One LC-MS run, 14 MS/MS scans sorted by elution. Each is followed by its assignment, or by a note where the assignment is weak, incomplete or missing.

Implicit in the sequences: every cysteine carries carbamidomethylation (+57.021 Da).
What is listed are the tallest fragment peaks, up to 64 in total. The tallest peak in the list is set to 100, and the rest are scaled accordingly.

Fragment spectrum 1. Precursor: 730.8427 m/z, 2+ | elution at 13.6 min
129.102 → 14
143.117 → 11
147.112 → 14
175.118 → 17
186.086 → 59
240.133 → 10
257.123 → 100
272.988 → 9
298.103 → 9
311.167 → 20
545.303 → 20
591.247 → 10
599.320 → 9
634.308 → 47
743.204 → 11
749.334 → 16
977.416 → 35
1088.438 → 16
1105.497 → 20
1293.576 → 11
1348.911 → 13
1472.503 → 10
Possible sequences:
1) ANAVQNNN[+0.9840]GNSAASK (confidence 95%)
Fragment ions: y1-H2O (129.102); y1 (147.112); b2 (186.086); b3 (257.123); y7 (634.308); y8 (749.334); y10 (977.416); y11-NH3 (1088.438); y11 (1105.497)

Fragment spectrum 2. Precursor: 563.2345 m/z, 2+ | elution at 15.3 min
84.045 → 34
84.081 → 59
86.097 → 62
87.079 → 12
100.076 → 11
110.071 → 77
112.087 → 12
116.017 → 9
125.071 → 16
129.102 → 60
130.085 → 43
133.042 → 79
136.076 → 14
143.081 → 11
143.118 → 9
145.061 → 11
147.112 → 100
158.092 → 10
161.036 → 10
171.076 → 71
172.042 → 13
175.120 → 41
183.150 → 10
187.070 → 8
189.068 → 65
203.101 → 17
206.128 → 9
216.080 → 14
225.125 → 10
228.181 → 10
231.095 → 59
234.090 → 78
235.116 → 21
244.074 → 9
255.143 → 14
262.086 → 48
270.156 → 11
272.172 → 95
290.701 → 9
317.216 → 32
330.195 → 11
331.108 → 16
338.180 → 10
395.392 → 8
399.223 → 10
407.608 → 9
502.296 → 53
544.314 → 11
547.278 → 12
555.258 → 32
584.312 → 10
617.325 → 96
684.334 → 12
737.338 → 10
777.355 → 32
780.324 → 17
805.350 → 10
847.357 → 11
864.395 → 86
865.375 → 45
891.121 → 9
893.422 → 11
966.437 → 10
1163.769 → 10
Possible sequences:
1) CTSCN[+0.9840]GQGIK (confidence 99%)
Fragment ions: immonium Q-NH3 (84.045); immonium K-NH3 (84.081); immonium L/I (86.097); y1-H2O (129.102); y1-NH3 (130.085); a1 (133.042); y1 (147.112); a2 (234.090); b2-H2O (244.074); b2 (262.086); y3 (317.216); b3-H2O (331.108); y5 (502.296); y6 (617.325); y7 (777.355); y8-NH3 (847.357); y8 (864.395)

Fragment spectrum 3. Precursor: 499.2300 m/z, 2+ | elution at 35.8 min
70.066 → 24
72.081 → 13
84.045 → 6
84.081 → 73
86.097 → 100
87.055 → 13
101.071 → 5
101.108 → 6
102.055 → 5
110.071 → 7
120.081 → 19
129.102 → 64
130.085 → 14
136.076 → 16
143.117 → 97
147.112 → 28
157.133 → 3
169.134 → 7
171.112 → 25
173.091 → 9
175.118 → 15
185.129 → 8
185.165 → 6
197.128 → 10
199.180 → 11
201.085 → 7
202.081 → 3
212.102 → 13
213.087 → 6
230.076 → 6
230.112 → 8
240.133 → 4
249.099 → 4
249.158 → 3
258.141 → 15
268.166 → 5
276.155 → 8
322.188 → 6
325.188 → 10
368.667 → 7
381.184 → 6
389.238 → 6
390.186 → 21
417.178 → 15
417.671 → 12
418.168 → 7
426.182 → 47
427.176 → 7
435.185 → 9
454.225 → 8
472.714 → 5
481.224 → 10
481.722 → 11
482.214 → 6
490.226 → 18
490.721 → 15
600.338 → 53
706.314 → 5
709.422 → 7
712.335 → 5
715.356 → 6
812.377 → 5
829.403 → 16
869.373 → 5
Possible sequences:
1) KEIANLEK and an iron(III) ion in place of three protons (+52.911 Da), position not fixed by the fragments (confidence 90%)
Fragment ions: immonium E-H2O (84.045); immonium K-NH3 (84.081); immonium L/I (86.097); immonium N (87.055); a1 (101.108); immonium E (102.055); y1-H2O (129.102); y1-NH3 (130.085); y1 (147.112); y2-H2O (258.141); y2 (276.155); y3 (389.238); b7-H2O++ (417.178); b7-NH3++ (417.671); b7++ (426.182); y7++ (435.185); precursor-H2O++ (490.226); precursor-NH3++ (490.721); y7 (869.373)

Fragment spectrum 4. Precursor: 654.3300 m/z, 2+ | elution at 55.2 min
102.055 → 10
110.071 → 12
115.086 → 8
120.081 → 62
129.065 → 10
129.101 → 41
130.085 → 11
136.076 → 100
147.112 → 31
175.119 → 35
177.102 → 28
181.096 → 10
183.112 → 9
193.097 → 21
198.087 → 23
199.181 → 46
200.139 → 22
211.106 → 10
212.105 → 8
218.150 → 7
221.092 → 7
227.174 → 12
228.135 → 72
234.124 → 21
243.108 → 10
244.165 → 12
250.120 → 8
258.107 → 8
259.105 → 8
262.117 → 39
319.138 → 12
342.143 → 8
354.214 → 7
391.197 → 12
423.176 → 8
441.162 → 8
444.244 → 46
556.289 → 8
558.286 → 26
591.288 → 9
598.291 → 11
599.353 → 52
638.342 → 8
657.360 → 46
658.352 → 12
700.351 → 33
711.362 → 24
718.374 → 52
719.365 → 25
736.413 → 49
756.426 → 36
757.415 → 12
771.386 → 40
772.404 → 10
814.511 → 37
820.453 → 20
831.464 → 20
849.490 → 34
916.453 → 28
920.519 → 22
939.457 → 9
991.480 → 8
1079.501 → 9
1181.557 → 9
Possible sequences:
1) LNYCVVNPAEK isolated at M+1 (confidence 98%)
Fragment ions: immonium E (102.055); y1-H2O (129.101); y1-NH3 (130.085); immonium Y (136.076); y1 (147.112); a2 (200.139); b2-NH3 (211.106); b2 (228.135); b3 (391.197); y4 (444.244); y5 (558.286); y6 (657.360); y7 (756.426); y8 (916.453)

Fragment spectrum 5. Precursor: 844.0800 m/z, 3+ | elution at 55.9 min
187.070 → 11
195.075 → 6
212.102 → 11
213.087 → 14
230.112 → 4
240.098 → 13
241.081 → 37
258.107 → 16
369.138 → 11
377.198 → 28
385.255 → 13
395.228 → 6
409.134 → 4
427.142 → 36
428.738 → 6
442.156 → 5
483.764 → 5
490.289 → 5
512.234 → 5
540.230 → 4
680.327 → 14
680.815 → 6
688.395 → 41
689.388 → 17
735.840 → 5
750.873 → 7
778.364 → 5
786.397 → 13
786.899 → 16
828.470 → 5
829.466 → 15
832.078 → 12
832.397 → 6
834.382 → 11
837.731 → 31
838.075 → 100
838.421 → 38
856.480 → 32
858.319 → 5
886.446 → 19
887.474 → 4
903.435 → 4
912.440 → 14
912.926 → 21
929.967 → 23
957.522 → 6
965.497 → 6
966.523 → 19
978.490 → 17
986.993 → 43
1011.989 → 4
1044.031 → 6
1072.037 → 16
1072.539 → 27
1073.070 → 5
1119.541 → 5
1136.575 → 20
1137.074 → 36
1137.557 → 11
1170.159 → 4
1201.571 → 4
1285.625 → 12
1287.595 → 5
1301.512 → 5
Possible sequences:
1) QEEGLNSTVAEREETPAPTITEK isolated at M+1 (confidence 98%)
Fragment ions: internal EG (187.070); a2 (230.112); b2-H2O (240.098); b2-NH3 (241.081); b2 (258.107); b3-H2O (369.138); y3 (377.198); b4-NH3 (427.142); y8++ (428.738); y4 (490.289); b5-NH3 (540.230); y6 (688.395); y13++ (750.873); y14++ (786.397); y14++ isotope (786.899); precursor-H2O+++ (837.731); precursor-NH3+++ (838.075); y8 (856.480); y16++ (886.446); b17-H2O++ (912.440); b17-NH3++ (912.926); y17++ (929.967); y9 (957.522); y18-NH3++ (978.490); y18++ (986.993); y20++ (1072.037); y20++ isotope (1072.539); y21++ (1136.575); y21++ isotope (1137.074)

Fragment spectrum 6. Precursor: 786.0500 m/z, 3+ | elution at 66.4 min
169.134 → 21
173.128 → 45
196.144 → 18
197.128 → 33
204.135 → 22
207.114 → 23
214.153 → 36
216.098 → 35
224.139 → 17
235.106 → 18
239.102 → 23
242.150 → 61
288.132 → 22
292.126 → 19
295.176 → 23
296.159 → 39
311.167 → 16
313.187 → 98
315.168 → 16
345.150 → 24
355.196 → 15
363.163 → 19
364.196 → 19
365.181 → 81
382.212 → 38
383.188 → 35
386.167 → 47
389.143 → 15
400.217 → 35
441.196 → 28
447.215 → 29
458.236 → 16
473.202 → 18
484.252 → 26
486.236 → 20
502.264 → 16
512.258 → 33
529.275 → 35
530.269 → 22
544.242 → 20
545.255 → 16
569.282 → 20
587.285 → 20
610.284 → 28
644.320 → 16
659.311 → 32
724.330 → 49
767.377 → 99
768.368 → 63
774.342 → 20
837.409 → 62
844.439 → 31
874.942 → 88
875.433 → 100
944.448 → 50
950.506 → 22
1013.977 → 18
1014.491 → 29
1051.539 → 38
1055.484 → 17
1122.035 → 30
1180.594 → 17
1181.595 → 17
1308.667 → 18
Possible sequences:
1) ISQYDPVEDKETILNYNEGK isolated at M+1 (confidence 98%)
Fragment ions: a2 (173.128); y2 (204.135); b3-H2O (311.167); y3-H2O (315.168); internal DPVE (441.196); y4 (447.215); y5 (610.284); y6 (724.330); y13-NH3++ (768.368); y7 (837.409); y15++ (874.942); y8 (950.506); y17++ (1013.977); y9 (1051.539); y10 (1180.594); y10 isotope (1181.595); y11 (1308.667)

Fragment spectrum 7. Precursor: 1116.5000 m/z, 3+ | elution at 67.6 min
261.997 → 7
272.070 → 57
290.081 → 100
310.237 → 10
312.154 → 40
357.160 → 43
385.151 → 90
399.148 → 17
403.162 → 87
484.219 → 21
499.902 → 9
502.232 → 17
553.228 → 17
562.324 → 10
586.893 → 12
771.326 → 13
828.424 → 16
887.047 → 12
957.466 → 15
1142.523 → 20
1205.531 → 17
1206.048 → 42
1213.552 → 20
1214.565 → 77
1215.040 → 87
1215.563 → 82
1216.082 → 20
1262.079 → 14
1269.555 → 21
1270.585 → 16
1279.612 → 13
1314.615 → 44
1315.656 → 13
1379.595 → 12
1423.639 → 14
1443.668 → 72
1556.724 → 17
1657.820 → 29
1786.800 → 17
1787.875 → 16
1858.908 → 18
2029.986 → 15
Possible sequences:
1) ECIVSSDQPGDEATAETIETANAEEHSNTLK isolated at M+1 (confidence 80%)
2) ECIVSSDQ[+0.9840]PGDEATAETIETANAEEHSNTLK (confidence 5%)
A deamidated peptide is hard to tell from a heavier isotope of the unmodified one.
Fragment ions under the best match: b2-H2O (272.070); b2 (290.081); b3-H2O (385.151); b3 (403.162); b4-H2O (484.219); b4 (502.232); y5 (562.324); y7 (828.424); y8 (957.466); y10 (1142.523); y23-H2O++ (1205.531); y23-NH3++ (1206.048); y23++ (1214.565); y12 (1314.615); y26++ (1379.595); y13 (1443.668); y14 (1556.724); y15 (1657.820); y19 (2029.986)

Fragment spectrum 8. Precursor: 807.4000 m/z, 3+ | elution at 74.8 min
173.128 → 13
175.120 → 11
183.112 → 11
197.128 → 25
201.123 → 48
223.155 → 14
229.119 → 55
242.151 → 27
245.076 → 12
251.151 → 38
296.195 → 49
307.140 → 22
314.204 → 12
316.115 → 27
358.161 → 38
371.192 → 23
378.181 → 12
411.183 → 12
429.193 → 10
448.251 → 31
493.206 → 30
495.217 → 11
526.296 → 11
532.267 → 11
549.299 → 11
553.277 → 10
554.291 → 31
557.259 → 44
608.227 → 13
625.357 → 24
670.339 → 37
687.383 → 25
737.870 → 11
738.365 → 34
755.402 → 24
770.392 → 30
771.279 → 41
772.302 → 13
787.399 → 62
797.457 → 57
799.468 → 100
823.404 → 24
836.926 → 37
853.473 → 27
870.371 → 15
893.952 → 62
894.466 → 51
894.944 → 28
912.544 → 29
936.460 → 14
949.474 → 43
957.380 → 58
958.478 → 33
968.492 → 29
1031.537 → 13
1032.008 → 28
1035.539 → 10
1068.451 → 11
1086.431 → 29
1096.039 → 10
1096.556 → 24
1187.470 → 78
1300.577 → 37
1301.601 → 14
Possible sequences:
1) LDEFQNVVNTQSLEDDRLQR isolated at M+1 (confidence 60%)
2) LDEFQ[+0.9840]NVVNTQSLEDDRLQR (confidence 25%)
A deamidated peptide is hard to tell from a heavier isotope of the unmodified one.
Fragment ions under the best match: y1 (175.120); a2 (201.123); b2 (229.119); b3 (358.161); y5 (687.383); y12++ (737.870); y13++ (787.399); y14++ (836.926); y15++ (893.952); y16-NH3++ (949.474); y17++ (1031.537); y18++ (1096.039)

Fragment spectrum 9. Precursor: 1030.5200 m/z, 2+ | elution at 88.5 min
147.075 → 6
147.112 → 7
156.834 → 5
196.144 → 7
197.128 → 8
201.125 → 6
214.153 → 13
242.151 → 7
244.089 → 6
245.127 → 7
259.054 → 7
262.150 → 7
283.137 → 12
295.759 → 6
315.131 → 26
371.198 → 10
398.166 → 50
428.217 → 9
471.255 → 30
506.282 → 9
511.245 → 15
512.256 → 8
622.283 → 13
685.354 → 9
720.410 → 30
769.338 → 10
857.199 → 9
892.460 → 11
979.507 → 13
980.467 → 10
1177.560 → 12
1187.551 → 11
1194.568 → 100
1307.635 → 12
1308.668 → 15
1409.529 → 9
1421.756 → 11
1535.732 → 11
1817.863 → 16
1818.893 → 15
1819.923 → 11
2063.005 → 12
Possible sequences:
1) QLPANDLITN[+0.9840]SGDLTIMSR (confidence 15%)
2) QLPAN[+0.9840]DLITNSGDLTIMSR (confidence 15%)
The site of the modification is ambiguous.
Fragment ions under the best match: a2 (214.153); b2 (242.151); y2-NH3 (245.127); y2 (262.150); internal PAND (398.166); y4 (506.282); b6-NH3 (622.283); y6 (720.410); y8 (892.460); y9 (979.507); y11-H2O (1177.560); y12 (1308.668); y13 (1421.756); y17 (1818.893)

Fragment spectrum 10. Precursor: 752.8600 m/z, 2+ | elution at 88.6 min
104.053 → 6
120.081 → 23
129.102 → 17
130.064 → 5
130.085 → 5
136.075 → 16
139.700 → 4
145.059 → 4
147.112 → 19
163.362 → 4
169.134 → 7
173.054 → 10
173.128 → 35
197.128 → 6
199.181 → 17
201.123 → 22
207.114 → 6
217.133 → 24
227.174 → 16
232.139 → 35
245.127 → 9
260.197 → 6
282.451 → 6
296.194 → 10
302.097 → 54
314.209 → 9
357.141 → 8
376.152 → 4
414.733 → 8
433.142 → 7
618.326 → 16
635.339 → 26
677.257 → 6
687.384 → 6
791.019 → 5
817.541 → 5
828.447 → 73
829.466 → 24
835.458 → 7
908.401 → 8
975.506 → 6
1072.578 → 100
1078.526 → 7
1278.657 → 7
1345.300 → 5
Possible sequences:
1) N[+0.9840]GEMPFPITVADGR (confidence 75%)
Fragment ions: immonium M (104.053); immonium F (120.081); a2 (145.059); b2 (173.054); internal TV-CO (173.128); internal TV (201.123); internal PF-CO (217.133); y2 (232.139); internal PF (245.127); b3 (302.097); y8++ (414.733); b4 (433.142); y6 (618.326); b6 (677.257); y8 (828.447); y10 (1072.578)

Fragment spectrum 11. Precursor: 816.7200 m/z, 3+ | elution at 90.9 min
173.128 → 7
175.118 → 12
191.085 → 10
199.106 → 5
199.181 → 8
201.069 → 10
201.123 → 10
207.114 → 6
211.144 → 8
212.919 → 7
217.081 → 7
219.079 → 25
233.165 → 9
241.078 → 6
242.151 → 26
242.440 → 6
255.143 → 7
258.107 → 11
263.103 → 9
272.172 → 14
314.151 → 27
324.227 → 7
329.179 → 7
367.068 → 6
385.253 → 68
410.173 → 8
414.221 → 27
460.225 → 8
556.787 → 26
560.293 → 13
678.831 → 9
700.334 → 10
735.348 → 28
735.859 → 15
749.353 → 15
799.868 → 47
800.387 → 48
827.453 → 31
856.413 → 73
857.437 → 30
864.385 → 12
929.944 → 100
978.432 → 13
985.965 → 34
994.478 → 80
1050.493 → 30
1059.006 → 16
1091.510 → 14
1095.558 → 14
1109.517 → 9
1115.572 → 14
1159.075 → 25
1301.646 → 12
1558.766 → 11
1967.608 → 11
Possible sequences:
1) MSLQEFLENNEGIDNGRDLPR isolated at M+1 (confidence 65%)
2) MSLQ[+0.9840]EFLENNEGIDNGRDLPR (confidence 35%)
A deamidated peptide is hard to tell from a heavier isotope of the unmodified one.
Fragment ions under the best match: internal SL-CO (173.128); y1 (175.118); a2 (191.085); b2-H2O (201.069); internal SL (201.123); internal LP (211.144); b2 (219.079); y2-NH3 (255.143); internal QE (258.107); y2 (272.172); b3-H2O (314.151); internal SLQ (329.179); y3 (385.253); y7++ (414.221); b4 (460.225); y10++ (556.787); y13++ (735.348); y14++ (799.868); y7 (827.453); y15++ (856.413); y16++ (929.944); y17-NH3++ (985.965); y17++ (994.478); y10-NH3 (1095.558)

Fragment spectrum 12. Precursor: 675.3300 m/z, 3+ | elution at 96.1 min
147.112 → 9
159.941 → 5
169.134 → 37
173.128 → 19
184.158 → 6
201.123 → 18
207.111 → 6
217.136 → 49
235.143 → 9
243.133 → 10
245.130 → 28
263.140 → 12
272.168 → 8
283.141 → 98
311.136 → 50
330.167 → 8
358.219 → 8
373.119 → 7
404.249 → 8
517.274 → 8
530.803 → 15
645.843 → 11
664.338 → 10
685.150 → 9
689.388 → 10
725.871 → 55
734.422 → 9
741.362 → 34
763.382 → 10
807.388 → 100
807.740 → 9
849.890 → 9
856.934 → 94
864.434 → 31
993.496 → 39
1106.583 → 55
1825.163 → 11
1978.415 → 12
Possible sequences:
1) FYVYCTEPFRIPFAGR isolated at M+1 (confidence 90%)
Fragment ions: a2 (283.141); b2 (311.136); y9++ (530.803); y11++ (645.843); y12++ (725.871); y13++ (807.388); y14++ (856.934)

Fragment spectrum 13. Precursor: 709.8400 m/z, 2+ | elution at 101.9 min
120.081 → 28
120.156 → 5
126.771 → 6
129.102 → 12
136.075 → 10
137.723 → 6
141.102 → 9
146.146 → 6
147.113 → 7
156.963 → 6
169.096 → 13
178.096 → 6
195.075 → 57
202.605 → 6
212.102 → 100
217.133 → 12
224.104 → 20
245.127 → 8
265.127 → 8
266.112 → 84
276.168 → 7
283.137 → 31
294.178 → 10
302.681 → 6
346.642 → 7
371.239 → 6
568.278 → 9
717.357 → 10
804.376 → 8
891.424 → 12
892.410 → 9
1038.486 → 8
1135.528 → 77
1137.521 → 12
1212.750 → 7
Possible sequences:
1) NPAPFSSFFEFK isolated at M+1 (confidence 99%)
Fragment ions: immonium F (120.081); y1-H2O (129.102); internal PA-CO (141.102); y1 (147.113); internal PA (169.096); b2-NH3 (195.075); b2 (212.102); internal PF-CO (217.133); internal PF (245.127); b3-H2O (265.127); b3-NH3 (266.112); y2-H2O (276.168); b3 (283.137); y2 (294.178); y9++ (568.278); y5 (717.357); y6 (804.376); y7 (891.424); y8 (1038.486); y9 (1135.528)

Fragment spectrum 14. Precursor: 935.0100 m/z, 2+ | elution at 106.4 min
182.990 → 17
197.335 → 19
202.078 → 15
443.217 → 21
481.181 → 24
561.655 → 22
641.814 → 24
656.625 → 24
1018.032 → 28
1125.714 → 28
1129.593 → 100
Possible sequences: unidentified

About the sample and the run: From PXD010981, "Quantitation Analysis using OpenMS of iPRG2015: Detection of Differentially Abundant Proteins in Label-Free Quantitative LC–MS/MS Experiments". The sample is from Saccharomyces cerevisiae. Benchmark study testing how statistical analysis affects the detection of differentially abundant proteins in label-free LC-MS/MS. Four samples with a constant yeast tryptic digest background were spiked with six proteins at different known amounts, and each sample was analysed in three acquisitions. This project holds the OpenMS analysis exported to mzTab. Recorded for this sample: strain: S288c (ATCC 204508); material: tryptic digest of whole cells with spiked-in protein digests; spike-in mixture: sample 1. The digesting enzyme was trypsin. Instrument used: Q Exactive. Fragmentation used: HCD.